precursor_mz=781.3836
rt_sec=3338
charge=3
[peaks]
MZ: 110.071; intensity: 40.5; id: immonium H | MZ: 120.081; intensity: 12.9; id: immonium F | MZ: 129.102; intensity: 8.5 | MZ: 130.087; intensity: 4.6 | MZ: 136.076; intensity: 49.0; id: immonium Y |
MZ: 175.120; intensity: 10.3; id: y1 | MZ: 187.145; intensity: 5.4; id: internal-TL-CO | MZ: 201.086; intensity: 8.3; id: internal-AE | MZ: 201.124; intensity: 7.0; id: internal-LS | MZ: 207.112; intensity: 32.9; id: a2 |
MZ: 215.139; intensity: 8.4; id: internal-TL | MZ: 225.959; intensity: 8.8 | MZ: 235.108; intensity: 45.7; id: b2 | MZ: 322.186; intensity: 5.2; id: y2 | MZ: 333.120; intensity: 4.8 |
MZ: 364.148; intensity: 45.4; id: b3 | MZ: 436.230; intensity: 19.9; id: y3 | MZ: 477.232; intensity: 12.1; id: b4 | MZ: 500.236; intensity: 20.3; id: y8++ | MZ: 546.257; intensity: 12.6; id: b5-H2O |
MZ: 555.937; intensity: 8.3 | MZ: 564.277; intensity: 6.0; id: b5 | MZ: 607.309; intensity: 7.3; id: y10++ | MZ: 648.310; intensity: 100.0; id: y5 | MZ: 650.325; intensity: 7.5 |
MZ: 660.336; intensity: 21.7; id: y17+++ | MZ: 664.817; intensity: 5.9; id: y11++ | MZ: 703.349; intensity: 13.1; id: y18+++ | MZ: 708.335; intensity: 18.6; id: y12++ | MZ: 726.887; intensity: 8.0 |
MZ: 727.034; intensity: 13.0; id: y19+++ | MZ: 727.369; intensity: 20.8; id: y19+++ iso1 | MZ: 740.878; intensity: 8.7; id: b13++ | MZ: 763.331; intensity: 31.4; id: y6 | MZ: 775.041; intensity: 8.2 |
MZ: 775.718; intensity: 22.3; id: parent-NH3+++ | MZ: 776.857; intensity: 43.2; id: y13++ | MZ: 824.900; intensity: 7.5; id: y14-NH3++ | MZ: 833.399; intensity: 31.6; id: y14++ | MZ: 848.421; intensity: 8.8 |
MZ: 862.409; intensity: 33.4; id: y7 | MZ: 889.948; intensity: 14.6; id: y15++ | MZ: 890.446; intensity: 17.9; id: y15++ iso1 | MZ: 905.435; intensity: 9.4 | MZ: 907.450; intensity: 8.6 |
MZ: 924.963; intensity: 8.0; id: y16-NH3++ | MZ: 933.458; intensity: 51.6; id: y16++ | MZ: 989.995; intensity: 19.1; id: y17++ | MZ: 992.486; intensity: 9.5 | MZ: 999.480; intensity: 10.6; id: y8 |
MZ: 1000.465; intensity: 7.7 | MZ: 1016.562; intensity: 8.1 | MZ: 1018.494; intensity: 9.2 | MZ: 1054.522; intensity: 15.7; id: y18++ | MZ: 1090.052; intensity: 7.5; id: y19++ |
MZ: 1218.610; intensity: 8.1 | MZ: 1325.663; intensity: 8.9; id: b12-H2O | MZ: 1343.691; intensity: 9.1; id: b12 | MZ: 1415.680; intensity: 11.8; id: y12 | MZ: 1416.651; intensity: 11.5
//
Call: YAELSILHSDTLHVDPDNFR
ID confidence: very high, 99%
Also possible: none found
PTMs: none | Elemental formula: C104H156N28O34 | Bond coverage: 17 of 19 | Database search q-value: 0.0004 | Observed mass: 2341.129 Da | Peptide ends: one end was not made by the enzyme | Order taken from the database: T11-L12, P16-D17

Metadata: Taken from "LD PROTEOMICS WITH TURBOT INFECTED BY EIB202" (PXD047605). The sample was sourced from Scophthalmus maximus. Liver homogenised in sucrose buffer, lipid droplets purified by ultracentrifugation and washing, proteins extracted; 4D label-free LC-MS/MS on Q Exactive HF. Recorded for this sample: material: liver lipid droplets; time: 48 hours post-injection; treatment: PBS injection (control). Proteins were cut into peptides with trypsin. Instrument: Q Exactive HF; fragmentation: HCD.